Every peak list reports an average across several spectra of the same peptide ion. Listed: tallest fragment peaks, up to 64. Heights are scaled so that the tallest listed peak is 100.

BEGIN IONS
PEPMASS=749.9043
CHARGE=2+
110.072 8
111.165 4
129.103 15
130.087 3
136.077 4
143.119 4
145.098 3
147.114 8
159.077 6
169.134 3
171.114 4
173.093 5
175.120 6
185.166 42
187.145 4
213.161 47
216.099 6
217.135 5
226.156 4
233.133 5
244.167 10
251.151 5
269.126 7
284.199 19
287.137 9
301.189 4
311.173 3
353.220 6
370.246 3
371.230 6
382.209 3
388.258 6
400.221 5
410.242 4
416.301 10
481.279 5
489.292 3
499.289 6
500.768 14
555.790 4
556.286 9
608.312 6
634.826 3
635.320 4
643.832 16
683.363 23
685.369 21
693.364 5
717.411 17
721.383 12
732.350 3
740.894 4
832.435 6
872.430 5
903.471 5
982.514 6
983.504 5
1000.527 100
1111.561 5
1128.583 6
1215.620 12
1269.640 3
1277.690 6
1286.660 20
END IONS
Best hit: LVASQPADWDRIK
Conf.: near certain, 99%
Runners-up: none found
Modified residues: none
Molecular formula: C67H107N19O20
Residues the ladder does not order: W9-D10, R11-I12
Assignments: 1000.527 [y8] | 213.161 [b2] | 185.166 [a2] | 1286.660 [y11] | 284.199 [b3] | 717.411 [y5] | 643.832 [y11(2+)] | 129.103 [y1-H2O] | 500.768 [y8(2+)] | 1215.620 [y10] | 416.301 [y3] | 287.137 [internal-ASQ] | 556.286 [y9-NH3(2+)] | 147.114 [y1] | 269.126 [internal-ASQ-H2O] | 371.230 [b4] | 216.099 [internal-SQ] | 608.312 [y10(2+)] | 159.077 [internal-AS] | 499.289 [b5] | 982.514 [y8-H2O] | 1128.583 [y9] | 353.220 [b4-H2O] | 832.435 [y6] | 983.504 [y8-NH3] | 481.279 [b5-H2O] | 903.471 [y7] | 693.364 [y12(2+)] | 1111.561 [y9-NH3] | 555.790 [y9-H2O(2+)] | 635.320 [y11-NH3(2+)] | 171.114 [internal-VA] | 143.119 [internal-VA-CO] | 740.894 [p-H2O(2+)] | 1269.640 [y11-NH3] | 130.087 [y1-NH3] | 634.826 [y11-H2O(2+)]

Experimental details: Species: Escherichia coli. Tandem mass spectra were obtained by HCD.